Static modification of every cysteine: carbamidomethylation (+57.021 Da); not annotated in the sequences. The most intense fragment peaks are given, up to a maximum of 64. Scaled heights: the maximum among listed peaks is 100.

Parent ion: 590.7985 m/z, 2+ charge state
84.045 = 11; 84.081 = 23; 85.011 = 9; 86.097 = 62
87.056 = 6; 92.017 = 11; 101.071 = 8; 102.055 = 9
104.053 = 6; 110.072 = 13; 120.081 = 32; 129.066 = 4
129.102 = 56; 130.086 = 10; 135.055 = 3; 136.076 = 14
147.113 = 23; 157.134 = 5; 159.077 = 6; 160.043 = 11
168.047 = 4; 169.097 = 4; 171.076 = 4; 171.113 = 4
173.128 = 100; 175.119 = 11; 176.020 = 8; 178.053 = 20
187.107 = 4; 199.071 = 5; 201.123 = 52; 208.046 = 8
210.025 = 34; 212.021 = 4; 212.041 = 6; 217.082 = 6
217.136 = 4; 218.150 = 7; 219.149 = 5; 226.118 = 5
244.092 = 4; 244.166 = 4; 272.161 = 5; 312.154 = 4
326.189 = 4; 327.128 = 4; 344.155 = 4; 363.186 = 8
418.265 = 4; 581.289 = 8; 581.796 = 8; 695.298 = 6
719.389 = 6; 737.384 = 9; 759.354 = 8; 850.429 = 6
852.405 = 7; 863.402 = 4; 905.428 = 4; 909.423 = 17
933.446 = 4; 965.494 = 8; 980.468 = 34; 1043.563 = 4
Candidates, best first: {"SLAGDGFDTVAK": 0.99}
Modified residues: none
Chemical formula: C51H81N13O19
Precursor error: +4.5 ppm
Explained intensity: 60%
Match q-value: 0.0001
Ions assigned: y_1 +K at 147.113, y_2 +A at 218.150, y_4 +TV at 418.265, y_7 +GFD at 737.384, y_8 +D at 852.405, y_9 +G at 909.423, y_10 +A at 980.468, b_2 +SL at 201.123, b_3 +A at 272.161, y_1-H2O at 129.102, y_1-NH3 at 130.086, a_2 at 173.128, a_3 at 244.166, internal-AG-CO at 101.071, internal-AG at 129.066, internal-VA at 171.113, internal-DT-H2O at 199.071, internal-DT at 217.082, internal-AGD at 244.092, imm(K-NH3) at 84.081, imm(L/I) at 86.097, imm(F) at 120.081

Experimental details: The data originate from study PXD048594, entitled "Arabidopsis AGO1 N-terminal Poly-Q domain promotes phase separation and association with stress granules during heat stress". Sample origin: Arabidopsis thaliana. Recorded for this sample: material: seedlings, GFP immunoprecipitate. Digestion of the proteins employed trypsin. What were the spectra measured on? Q Exactive Plus.